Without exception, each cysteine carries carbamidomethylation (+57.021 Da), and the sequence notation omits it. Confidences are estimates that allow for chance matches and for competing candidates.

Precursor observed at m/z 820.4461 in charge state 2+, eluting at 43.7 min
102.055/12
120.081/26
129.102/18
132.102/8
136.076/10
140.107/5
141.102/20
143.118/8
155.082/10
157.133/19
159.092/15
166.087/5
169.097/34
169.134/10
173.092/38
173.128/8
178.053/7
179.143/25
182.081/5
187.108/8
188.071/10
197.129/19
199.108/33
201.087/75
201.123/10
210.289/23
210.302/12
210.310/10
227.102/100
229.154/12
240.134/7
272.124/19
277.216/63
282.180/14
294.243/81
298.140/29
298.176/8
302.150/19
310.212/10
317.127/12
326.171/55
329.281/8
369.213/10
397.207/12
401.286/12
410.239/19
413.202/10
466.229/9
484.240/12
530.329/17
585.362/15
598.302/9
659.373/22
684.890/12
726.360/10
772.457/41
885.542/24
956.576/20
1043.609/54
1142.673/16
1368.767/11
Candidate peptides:
* AEAPEVSAILEERIL | 99%
Mods: none; Formula: C72H122N18O25; Monoisotopic mass: 1638.8829 Da; Share of listed intensity explained: 40%; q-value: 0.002; Neutral mass: 1638.878 Da; Residues whose order the peaks leave open: A1-E2, P4-E5, R13-I14
Explained peaks:
201.087 → b_2
326.171 → int(PEV)
1043.609 → y_9
772.457 → y_6
173.092 → a_2
298.140 → int(EAP)
885.542 → y_7
659.373 → y_5
956.576 → y_8
272.124 → b_3
530.329 → y_4
1142.673 → y_10
401.286 → y_3
397.207 → int(APEV)
684.890 → y_12 2+
484.240 → int(PEVSA)
102.055 → imm. E
1368.767 → y_12
413.202 → int(PEVS)
132.102 → y_1

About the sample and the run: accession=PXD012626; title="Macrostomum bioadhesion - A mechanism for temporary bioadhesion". organism=Macrostomum lignano. Experimental condition: strain: DV1; material: adhesive footprints. Enzymatic digestion was performed using chymotrypsin. The instrument in this experiment was Q Exactive; ions were fragmented by HCD.